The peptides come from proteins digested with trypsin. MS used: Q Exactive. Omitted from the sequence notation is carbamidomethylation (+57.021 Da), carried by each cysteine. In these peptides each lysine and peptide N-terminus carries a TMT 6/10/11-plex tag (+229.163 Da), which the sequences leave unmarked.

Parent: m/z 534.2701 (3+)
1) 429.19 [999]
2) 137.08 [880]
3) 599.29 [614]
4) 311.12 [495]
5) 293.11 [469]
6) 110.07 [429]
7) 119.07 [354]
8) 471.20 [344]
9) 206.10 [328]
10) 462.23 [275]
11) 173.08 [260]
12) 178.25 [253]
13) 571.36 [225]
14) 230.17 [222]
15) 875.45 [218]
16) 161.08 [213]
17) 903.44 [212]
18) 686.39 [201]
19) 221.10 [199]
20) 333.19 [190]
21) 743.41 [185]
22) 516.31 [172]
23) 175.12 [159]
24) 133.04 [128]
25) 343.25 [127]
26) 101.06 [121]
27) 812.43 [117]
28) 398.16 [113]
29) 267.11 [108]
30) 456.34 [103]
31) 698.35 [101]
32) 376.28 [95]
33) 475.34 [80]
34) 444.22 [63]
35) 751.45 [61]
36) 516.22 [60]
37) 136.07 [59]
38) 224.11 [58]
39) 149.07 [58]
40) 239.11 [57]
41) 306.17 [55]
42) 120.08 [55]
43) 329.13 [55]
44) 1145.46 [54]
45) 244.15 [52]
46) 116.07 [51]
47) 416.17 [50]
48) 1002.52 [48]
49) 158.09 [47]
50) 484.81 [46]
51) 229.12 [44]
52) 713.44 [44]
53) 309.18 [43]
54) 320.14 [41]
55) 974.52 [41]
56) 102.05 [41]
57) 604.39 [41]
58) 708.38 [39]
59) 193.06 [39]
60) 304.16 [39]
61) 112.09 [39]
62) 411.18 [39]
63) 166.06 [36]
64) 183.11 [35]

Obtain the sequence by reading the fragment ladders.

Precursor: m/z 534.2701; charge: 3+; neutral mass: 1599.788 Da.

Series: y; read from: C-terminus; start: water plus a proton (19.018):
y1 175.12: +156.10 = R
y3 333.19: +158.07 = tentatively A + S, or G + T, order unknown
y4 462.23: +129.04 = E
y5 599.29: +137.06 = H
y6 698.35: +99.06 = V
y? 1145.46: +447.11 = residues left unassigned
Whole peptide (MH+) minus the last y ion: 455.34 = a mass that would fit L/I + L/I, after taking off the terminal +229.16

b-ion series, N-terminus onward, starting at 1.007 (a proton):
b1 343.25: +342.24 = L/I with the terminal +229.16
b2 456.34: +113.09 = L/I
b3 571.36: +115.02 = D
b4 686.39: +115.03 = D
b5 743.41: +57.02 = G
b6 903.44: +160.03 = C(+57.02)
b7 1002.52: +99.08 = V

These steps get as far as LLDDGCVHE[gap 158.07]R, leaving the gaps open. I and L are not distinguished.

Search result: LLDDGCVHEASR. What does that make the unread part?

AS accounts for the 158.07 gap (calc. 158.069).
Its calculated mass is 1599.788 Da, and the precursor gives 1599.788.

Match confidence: very strong, 99%
Assigned peaks: {"Imm-E": 102.05, "Imm-H": 110.07, "Imm-R-NH3": 112.09, "Imm-C(cam)": 133.04, "y1": 175.12, "cleaved tag": 230.17, "y3": 333.19, "b1": 343.25, "y4-H2O": 444.22, "b2": 456.34, "y4": 462.23, "b3": 571.36, "y5": 599.29, "b4": 686.39, "y6": 698.35, "b5": 743.41, "a6": 875.45, "b6": 903.44, "a7": 974.52, "b7": 1002.52, "y10": 1145.46}